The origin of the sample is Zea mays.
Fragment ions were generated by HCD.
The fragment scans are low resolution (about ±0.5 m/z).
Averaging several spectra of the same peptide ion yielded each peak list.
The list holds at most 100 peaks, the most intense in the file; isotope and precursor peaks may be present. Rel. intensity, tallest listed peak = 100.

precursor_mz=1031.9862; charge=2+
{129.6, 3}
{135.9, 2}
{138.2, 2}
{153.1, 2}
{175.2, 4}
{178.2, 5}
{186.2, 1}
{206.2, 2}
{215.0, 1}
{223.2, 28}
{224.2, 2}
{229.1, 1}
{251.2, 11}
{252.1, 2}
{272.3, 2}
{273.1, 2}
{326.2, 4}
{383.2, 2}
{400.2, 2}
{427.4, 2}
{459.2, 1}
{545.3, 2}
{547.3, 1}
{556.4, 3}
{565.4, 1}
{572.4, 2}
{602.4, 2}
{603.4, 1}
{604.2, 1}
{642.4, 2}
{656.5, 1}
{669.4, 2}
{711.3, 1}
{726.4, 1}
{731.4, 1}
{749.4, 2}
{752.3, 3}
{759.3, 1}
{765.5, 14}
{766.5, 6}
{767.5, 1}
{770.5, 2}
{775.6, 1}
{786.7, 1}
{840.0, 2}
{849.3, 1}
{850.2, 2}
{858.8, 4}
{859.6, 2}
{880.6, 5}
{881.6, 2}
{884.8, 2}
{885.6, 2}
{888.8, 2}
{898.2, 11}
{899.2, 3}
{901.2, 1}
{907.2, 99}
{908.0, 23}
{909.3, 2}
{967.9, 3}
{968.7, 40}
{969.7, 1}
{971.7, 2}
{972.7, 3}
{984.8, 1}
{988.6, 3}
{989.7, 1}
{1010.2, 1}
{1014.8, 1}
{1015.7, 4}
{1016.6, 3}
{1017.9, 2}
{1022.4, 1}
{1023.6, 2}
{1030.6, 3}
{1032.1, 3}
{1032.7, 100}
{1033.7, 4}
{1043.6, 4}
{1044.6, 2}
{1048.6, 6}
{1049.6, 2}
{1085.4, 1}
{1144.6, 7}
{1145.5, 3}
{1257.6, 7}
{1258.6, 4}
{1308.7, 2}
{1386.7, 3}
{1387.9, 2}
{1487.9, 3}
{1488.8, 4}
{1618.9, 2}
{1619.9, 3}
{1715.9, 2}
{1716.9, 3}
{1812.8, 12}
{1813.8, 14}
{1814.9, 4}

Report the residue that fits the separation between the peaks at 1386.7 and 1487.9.
The difference is 101.2, which corresponds to threonine (T), residue mass 101.0.

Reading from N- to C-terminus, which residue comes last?
R, arginine.

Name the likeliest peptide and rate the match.
1. HIPPMTELTYDYGQNQR | confident

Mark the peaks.
- y1, 175.2
- a2, 223.2
- b2, 251.2
- y5, 602.4
- y6, 765.5
- y6 isotope, 766.5
- y7, 880.6
- y7 isotope, 881.6
- y15-H2O^2, 898.2
- y15^2, 907.2
- y8, 1043.6
- y8 isotope, 1044.6
- y9, 1144.6
- y9 isotope, 1145.5
- y10, 1257.6
- y10 isotope, 1258.6
- y11, 1386.7
- y11 isotope, 1387.9
- y12, 1487.9
- y14, 1715.9
- y14 isotope, 1716.9
- y15, 1812.8
- y15 isotope, 1813.8

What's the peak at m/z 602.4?
m/z: 602.4 | Ion: y5 | Description: the last 5 residues (GQNQR), charge 1+

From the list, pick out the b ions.
b2.

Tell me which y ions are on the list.
y1, y5, y6, y7, y8, y9, y10, y11, y12, y14 and y15.